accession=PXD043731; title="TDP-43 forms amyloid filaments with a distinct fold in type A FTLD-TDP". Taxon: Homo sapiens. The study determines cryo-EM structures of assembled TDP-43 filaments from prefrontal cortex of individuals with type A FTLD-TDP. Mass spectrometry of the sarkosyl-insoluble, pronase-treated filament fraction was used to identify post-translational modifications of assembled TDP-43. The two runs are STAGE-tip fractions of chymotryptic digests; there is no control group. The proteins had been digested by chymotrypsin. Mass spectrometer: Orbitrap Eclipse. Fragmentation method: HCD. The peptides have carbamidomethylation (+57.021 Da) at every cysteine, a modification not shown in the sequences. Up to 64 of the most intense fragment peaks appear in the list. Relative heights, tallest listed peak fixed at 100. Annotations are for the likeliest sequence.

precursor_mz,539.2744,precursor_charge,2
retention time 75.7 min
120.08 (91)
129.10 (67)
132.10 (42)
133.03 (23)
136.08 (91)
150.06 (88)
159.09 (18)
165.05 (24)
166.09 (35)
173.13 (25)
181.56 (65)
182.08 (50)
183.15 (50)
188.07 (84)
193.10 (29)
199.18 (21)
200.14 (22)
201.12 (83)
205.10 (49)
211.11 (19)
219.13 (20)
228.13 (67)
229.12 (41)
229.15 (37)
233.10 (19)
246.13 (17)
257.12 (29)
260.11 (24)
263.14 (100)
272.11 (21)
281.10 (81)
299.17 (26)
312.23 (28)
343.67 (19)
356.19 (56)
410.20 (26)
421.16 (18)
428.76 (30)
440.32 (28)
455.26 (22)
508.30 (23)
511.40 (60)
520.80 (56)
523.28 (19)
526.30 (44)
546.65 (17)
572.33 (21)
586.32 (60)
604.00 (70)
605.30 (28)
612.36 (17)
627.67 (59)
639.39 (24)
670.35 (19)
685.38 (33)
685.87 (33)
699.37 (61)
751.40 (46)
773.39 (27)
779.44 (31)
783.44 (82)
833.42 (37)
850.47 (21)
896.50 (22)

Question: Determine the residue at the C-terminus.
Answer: M (methionine).

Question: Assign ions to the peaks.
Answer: y1 = 150.06, y2 = 281.10, b2 = 228.13, b3 = 356.19, b4 = 455.26, b5 = 526.30, b6 = 639.39, y4-H2O = 421.16, b2-NH3 = 211.11, b8-H2O = 779.44, a2 = 200.14

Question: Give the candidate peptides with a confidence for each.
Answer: VQQVALGTMM, 0.99

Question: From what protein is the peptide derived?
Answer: Elongation factor Ts, mitochondrial (TSFM, P43897), residues 138 to 147.

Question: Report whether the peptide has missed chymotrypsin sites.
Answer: After L6; 1 in total.